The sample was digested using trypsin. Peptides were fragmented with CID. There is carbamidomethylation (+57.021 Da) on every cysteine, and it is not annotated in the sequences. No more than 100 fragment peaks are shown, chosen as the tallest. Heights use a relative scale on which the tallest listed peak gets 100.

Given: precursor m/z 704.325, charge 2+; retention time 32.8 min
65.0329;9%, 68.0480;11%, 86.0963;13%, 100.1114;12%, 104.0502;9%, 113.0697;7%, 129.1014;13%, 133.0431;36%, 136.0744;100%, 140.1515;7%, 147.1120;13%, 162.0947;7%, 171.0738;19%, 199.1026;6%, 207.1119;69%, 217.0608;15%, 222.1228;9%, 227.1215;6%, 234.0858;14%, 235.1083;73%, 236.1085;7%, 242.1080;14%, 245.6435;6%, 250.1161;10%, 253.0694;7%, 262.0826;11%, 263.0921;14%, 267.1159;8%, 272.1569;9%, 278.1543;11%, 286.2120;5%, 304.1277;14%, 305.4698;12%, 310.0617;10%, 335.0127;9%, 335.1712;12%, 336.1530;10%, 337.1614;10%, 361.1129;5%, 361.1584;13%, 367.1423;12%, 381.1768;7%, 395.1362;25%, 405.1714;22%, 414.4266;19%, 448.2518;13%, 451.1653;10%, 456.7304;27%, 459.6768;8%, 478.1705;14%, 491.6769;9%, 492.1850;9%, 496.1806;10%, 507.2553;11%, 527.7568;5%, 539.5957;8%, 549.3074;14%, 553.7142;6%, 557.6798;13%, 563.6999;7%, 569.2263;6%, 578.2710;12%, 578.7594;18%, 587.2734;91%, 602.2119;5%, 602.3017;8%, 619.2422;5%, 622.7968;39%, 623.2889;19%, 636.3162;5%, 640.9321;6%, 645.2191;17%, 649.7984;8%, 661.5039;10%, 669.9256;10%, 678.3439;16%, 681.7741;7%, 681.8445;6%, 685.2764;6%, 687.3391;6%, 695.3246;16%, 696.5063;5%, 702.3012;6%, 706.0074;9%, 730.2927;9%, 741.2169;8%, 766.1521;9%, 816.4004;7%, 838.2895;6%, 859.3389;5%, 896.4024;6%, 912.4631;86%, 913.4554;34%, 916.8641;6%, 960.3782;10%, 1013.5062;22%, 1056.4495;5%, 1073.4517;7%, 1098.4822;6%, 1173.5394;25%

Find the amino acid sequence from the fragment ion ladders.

The precursor m/z of 704.325 at charge 2+ translates to a neutral mass of 1406.635 Da.

y-ion ladder, read starting at the C-terminus, from H2O plus a proton (19.018):
y1 147.1120: +128.0942 = K
y2 278.1543: +131.0423 = M
y3 335.1712: +57.0169 = G
y4 448.2518: +113.0806 = L/I
y5 549.3074: +101.0556 = T
y6 678.3439: +129.0365 = E
y8 912.4631: +234.1192 = maybe A + Y, or F + S, or H + P; order not shown
y9 1013.5062: +101.0431 = T
y10 1173.5394: +160.0332 = C(+57.02)
Last y ion to whole peptide (MH+): 234.10 = maybe A + Y, or F + S, or H + P; order not shown

The b ladder begins at 1.007 (a proton) and is read from the N-terminus:
b2 235.1083: +234.1010 = maybe A + Y, or F + S, or H + P; order not shown
b3 395.1362: +160.0279 = C(+57.02)
b4 496.1806: +101.0444 = T
b6 730.2927: +234.1121 = maybe A + Y, or F + S, or H + P; order not shown
b7 859.3389: +129.0462 = E
b8 960.3782: +101.0393 = T
b9 1073.4517: +113.0735 = L/I
From the last b ion to the whole peptide (MH+, less water): 316.18 = a gap of unknown composition

Reading, N- to C-terminus: [234.1010]CT[234.1121]ETLGMK (unresolved stretches are given as masses). L = Leu or Ile.

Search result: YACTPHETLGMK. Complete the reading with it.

YA weighs 234.100, for the gap of 234.1010.
PH weighs 234.112, for the gap of 234.1121.
Total: 1406.632 Da calculated, 1406.635 Da from the precursor.

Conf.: near certain, 99%
What each peak is: immonium Y = 136.0744; y10++ = 587.2734; y8+ = 912.4631; b2+ = 235.1083; a2+ = 207.1119; y11++ = 622.7968; immonium C(cam) = 133.0431; y8++ = 456.7304; b3+ = 395.1362; y10+ = 1173.5394; y9+ = 1013.5062; y10-NH3++ = 578.7594; y6+ = 678.3439; prec-H2O++ = 695.3246; b4-H2O+ = 478.1705; y5+ = 549.3074; immonium L/I = 86.0963; y4+ = 448.2518; y1+ = 147.1120; y1-H2O+ = 129.1014; y10-H2O++ = 578.2710; y3+ = 335.1712; a3+ = 367.1423; y9++ = 507.2553; int(CT) = 262.0826; y2+ = 278.1543; b8+ = 960.3782; b4+ = 496.1806; int(TLG) = 272.1569; immonium M = 104.0502; b6+ = 730.2927; b9+ = 1073.4517; a6+ = 702.3012; b7+ = 859.3389